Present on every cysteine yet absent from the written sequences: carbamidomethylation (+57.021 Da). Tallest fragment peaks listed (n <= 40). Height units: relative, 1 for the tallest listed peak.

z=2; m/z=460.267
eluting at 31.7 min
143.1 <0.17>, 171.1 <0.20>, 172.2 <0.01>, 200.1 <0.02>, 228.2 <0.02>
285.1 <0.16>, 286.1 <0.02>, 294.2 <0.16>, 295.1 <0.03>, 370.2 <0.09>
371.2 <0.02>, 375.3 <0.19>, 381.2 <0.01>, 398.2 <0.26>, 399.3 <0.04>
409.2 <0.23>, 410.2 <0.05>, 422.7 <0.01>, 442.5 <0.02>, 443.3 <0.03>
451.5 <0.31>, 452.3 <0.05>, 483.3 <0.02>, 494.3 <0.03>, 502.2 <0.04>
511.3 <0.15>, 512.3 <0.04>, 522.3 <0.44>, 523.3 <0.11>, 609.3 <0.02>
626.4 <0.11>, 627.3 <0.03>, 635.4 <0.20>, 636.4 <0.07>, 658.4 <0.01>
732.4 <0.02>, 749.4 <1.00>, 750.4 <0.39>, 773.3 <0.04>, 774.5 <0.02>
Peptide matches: {"GINLIDFK": "confident"}
PTMs: none
Monoisotopic mass: 918.5175 Da
Intensity explained: 93%
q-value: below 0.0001
Protein match: Phosphoribosylaminoimidazole-succinocarboxamide synthase (purC, A0AAC9QVI7)
Residues: 170-177
Taxon: Eubacterium limosum
Measured neutral mass: 918.519 Da
Order taken from the database: G1-I2
Labelled peaks: 143.1 is a2; 171.1 is b2; 285.1 is b3; 294.2 is y2; 370.2 is a4; 375.3 is y6^2; 398.2 is b4; 399.3 is b4 M+1; 409.2 is y3; 410.2 is y3 M+1; 451.5 is parent-18^2; 494.3 is b5-17; 511.3 is b5; 512.3 is b5 M+1; 522.3 is y4; 523.3 is y4 M+1; 626.4 is b6; 627.3 is b6 M+1; 635.4 is y5; 636.4 is y5 M+1; 749.4 is y6; 750.4 is y6 M+1; 773.3 is b7; 774.5 is b7 M+1

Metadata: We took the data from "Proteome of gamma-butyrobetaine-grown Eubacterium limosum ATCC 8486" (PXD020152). The biological source of the sample is Eubacterium limosum. Recorded for this sample: strain: ATCC 8486; genome: CP019962.1; material: cells; treatment: gamma-butyrobetaine as growth substrate; dose: 50 mM; medium: defined anaerobic low salt medium. Proteins were cut into peptides with trypsin. MS/MS acquired on Orbitrap Fusion. MS2 resolution: low (0.5 m/z tolerance).